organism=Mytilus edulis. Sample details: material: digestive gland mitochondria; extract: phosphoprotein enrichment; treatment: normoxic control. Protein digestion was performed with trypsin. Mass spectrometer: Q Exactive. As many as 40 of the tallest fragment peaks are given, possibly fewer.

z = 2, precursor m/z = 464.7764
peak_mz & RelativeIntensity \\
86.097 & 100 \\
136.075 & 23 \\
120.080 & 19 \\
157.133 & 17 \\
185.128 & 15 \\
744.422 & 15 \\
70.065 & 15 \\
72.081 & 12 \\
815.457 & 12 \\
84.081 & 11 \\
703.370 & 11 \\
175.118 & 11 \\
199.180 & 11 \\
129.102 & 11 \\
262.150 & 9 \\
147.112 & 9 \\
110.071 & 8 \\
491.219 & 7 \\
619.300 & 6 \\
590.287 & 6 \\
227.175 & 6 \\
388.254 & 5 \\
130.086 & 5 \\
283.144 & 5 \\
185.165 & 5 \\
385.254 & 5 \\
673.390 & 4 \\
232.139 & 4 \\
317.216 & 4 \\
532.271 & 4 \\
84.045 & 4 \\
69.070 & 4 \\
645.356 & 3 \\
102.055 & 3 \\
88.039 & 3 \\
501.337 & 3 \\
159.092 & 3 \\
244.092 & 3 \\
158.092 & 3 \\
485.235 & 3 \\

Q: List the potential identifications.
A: IAAGDIAGIK [firm, 99%]

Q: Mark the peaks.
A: 147.112 -> y1, 317.216 -> y3, 388.254 -> y4, 501.337 -> y5, 673.390 -> y7, 744.422 -> y8, 815.457 -> y9, 185.128 -> b2, 129.102 -> y1-18, 130.086 -> y1-17, 157.133 -> a2, 244.092 -> internal AGD, 84.081 -> K-17 immonium, 86.097 -> L/I immonium, 88.039 -> D immonium